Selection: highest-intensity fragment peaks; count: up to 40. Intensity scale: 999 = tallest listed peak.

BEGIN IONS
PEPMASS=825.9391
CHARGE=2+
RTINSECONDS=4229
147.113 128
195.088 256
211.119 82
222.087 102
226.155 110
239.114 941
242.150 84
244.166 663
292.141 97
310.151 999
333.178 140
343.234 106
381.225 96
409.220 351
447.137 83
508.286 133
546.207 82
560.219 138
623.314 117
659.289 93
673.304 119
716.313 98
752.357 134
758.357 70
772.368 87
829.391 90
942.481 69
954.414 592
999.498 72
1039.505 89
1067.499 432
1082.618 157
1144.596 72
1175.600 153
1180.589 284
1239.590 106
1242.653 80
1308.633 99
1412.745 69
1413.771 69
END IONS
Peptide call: THAVVDESDLLQVPK (prob. 99%)
Elemental formula: C72H119N19O25
Error: +0.7 ppm
Bond coverage: 12 of 14
From protein: Enoyl-[acyl-carrier-protein] reductase, mitochondrial (g.20942, A0A1B6EQ08)
Explained peaks: 147.113 -> y1+ +K | 244.166 -> y2+ +P | 343.234 -> y3+ +V | 1242.653 -> y11+ | 239.114 -> b2+ +TH | 310.151 -> b3+ +A | 409.220 -> b4+ +V | 508.286 -> b5+ +V | 623.314 -> b6+ +D | 752.357 -> b7+ +E | 954.414 -> b9+ +SD | 1067.499 -> b10+ +L | 1180.589 -> b11+ +L | 1308.633 -> b12+ +Q | 226.155 -> y2-H2O+ | 292.141 -> b3-H2O+ | 211.119 -> a2+ | 381.225 -> a4+ | 1039.505 -> a10+ | 242.150 -> int LQ | 447.137 -> int DESD

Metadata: Sample conditions: organism: Cuerna striata; material: spermatostyles (pooled from several males); extract: SDS-PAGE gel slice, in-gel tryptic digest; fraction: gel slice 2. The digesting enzyme was trypsin. Which instrument? Orbitrap Fusion Lumos.